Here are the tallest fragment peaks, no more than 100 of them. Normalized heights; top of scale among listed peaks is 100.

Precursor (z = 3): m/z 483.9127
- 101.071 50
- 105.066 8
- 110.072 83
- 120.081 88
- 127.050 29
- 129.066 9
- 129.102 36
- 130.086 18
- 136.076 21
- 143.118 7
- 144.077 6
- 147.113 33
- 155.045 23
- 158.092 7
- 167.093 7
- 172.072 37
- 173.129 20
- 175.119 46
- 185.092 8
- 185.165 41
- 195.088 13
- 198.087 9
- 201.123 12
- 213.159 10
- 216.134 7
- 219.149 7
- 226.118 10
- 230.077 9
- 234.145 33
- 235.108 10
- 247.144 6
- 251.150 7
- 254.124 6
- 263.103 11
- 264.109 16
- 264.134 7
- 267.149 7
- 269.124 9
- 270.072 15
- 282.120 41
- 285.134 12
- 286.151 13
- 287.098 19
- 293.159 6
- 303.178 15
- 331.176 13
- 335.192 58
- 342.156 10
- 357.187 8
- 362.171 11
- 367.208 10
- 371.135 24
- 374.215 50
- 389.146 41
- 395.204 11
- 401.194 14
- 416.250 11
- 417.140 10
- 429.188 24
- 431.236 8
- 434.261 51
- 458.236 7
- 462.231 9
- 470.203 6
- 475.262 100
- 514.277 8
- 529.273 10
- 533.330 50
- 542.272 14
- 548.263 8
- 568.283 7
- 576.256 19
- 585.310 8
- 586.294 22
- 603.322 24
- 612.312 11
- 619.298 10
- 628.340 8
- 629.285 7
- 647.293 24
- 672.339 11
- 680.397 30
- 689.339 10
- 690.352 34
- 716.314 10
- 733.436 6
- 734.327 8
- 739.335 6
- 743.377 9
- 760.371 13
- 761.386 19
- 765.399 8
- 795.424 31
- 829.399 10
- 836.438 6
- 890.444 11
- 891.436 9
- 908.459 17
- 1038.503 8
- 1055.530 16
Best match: ISGHFFASQTAQR (very strong, 99%)
PTMs: none; Chemical formula: C64H96N20O19; Calculated mass: 1448.7161 Da; Share of listed intensity explained: 46%; Bond coverage: 10 of 12; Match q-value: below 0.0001; Protein: Insulin-like growth factor 2 mRNA binding protein 2a (igf2bp2a, A0A8C4HY24); Stretches of unproven order: I1-S2, G3-H4
Peak annotations: imm(Q) 101.071 | imm(H) 110.072 | imm(F) 120.081 | y_1-NH3 158.092 | a_2 173.129 | y_1 175.119 | b_2 201.123 | int SGH-H2O 264.109 | int SGH 282.120 | y_2-NH3 286.151 | y_5-H2O(2+) 293.159 | y_2 303.178 | int GHF 342.156 | y_3-NH3 357.187 | a_4 367.208 | y_3 374.215 | b_4 395.204 | int SGHF 429.188 | y_4-NH3 458.236 | y_4 475.262 | a_5 514.277 | b_5 542.272 | y_5-H2O 585.310 | y_5-NH3 586.294 | y_5 603.322 | y_6-H2O 672.339 | b_6 689.339 | y_6 690.352 | y_7-H2O 743.377 | b_7 760.371 | y_7 761.386 | b_8-H2O 829.399 | y_8-H2O 890.444 | y_8-NH3 891.436 | y_8 908.459 | y_9-NH3 1038.503 | y_9 1055.530

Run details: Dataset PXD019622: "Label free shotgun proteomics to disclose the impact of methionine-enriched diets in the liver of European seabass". Species: Dicentrarchus labrax. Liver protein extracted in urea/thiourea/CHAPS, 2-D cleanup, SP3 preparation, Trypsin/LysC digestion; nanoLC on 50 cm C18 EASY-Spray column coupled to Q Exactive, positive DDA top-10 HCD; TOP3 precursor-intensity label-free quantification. The sample: material: liver; time: 85 days of feeding. Digestion: trypsin. The mass spectrometer was Q Exactive.